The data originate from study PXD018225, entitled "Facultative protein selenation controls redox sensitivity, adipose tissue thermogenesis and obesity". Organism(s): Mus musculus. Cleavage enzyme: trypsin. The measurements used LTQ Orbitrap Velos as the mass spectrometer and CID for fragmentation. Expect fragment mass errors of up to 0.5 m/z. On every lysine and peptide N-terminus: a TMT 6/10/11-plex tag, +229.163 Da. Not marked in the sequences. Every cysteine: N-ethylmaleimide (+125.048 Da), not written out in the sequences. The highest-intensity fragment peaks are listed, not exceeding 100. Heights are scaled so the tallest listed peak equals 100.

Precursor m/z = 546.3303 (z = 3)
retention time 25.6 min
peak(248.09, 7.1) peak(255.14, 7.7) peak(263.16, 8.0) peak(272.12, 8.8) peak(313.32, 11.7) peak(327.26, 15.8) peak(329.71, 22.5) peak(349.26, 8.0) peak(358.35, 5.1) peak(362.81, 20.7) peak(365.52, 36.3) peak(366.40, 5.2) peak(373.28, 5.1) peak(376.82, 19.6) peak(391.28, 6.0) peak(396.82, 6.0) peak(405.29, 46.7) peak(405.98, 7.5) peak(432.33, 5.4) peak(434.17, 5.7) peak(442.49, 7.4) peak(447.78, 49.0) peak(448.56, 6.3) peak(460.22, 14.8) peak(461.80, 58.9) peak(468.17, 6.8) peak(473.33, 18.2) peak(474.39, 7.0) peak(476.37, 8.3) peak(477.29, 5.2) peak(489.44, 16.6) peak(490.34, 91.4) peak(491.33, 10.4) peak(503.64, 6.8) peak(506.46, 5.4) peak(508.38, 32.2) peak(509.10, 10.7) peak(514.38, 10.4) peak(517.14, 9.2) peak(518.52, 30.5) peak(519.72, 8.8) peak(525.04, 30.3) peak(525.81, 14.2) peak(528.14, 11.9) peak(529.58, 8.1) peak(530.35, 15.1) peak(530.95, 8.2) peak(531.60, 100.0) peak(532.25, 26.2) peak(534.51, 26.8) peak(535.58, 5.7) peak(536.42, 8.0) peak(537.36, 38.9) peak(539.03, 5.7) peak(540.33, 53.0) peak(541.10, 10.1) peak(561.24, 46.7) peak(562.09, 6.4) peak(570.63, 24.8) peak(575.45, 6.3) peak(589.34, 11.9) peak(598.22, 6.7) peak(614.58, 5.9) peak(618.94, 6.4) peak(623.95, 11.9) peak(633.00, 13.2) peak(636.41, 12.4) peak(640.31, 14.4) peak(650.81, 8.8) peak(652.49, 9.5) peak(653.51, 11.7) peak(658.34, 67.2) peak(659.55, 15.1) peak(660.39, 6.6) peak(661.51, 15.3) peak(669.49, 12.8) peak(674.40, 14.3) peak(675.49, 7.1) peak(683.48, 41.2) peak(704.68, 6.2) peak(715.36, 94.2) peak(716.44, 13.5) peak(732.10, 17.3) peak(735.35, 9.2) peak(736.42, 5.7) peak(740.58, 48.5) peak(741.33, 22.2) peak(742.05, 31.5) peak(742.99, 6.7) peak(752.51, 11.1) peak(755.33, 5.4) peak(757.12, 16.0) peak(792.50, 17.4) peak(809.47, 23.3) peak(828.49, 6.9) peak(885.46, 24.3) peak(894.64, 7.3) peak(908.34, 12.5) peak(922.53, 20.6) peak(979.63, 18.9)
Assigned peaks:
y2	272.12
y3	373.28
y4	460.22
y5	561.24
y6	658.34
y6++	329.71
y7	715.36
y8	828.49
y9	885.46
b4	653.51
b4++	327.26
b5	752.51
b5++	376.82
b6	809.47
b6++	405.29
b7	922.53
b7++	461.80
b8	979.63
b8++	490.34
b9++	539.03
b11++	633.00
b12++	683.48
b13++	732.10
y2-NH3	255.14
y6-H2O	640.31
b4-NH3	636.41
b6-NH3	792.50
y5 iso1	562.09
y7 iso1	716.44
Top candidate: RGPLVGIGPTSTPR
Posterior probability: 99%
Modifications: only the fixed ones
Molecular formula: C69[13C]4H126N21[15N]O20
Monoisotopic mass: 1635.9623 Da
Mass error: +4.1 ppm
Bonds covered: 10 of 13
Source protein: Nuclear pore complex protein Nup133 (Nup133, Q8R0G9)
Order not shown by the fragments: R1-L4